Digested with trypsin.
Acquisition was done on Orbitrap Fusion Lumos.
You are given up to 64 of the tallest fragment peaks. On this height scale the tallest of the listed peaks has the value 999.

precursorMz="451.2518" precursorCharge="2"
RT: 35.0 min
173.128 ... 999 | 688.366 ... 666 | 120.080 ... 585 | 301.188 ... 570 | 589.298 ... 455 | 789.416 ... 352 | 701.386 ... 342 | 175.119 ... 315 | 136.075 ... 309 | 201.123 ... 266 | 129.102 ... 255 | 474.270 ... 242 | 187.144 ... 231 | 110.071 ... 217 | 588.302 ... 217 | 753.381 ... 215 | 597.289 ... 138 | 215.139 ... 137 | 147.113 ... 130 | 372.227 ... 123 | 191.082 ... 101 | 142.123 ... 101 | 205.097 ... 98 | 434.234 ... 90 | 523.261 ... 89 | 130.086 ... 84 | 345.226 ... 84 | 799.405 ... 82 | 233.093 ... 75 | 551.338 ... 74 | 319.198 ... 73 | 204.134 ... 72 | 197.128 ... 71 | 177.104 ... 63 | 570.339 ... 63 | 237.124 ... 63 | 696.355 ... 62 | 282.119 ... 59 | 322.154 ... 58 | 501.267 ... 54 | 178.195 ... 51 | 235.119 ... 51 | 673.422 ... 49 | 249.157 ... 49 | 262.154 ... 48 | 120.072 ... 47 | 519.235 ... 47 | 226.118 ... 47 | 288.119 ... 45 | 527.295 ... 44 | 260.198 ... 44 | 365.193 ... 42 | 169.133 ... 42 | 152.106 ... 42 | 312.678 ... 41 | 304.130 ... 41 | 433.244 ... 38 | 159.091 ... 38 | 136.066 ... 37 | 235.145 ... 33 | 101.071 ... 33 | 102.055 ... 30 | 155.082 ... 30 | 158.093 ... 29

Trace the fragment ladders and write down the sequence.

Precursor at m/z 451.2518 and 2+, hence neutral mass 900.489 Da.

From a start of water plus a proton (19.018), the y ions read from the C-terminal end:
y1 147.113: +128.095 = K
y2 204.134: +57.021 = G
y3 301.188: +97.054 = P
y4 372.227: +71.039 = A
y5 501.267: +129.040 = E
y6 588.302: +87.035 = S
y7 701.386: +113.084 = L/I
Delta mass, final y ion to intact peptide (MH+): 200.11 = a mass that would fit L/I + S, or T + V

Sequence with mass gaps: {200.11}LSEAPGK. Each L may be isoleucine.

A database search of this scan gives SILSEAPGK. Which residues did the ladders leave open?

The gap of 200.11 is SI, calculated 200.116.
Peptide mass: 900.492 Da (calculated).

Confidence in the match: 99%
Labelled peaks:
  102.055 imm. E
  129.102 y1-H2O
  130.086 y1-NH3
  147.113 y1
  173.128 a2
  201.123 b2
  204.134 y2
  226.118 int APG
  288.119 int SEA
  301.188 y3
  372.227 y4
  501.267 y5
  588.302 y6
  701.386 y7
Probably mixed in: LTVDEAVR (2+, m/z 451.75): y1 175.119, b2 215.139, y3 345.226, y4 474.270, y5 589.298, y6 688.366, y7 789.416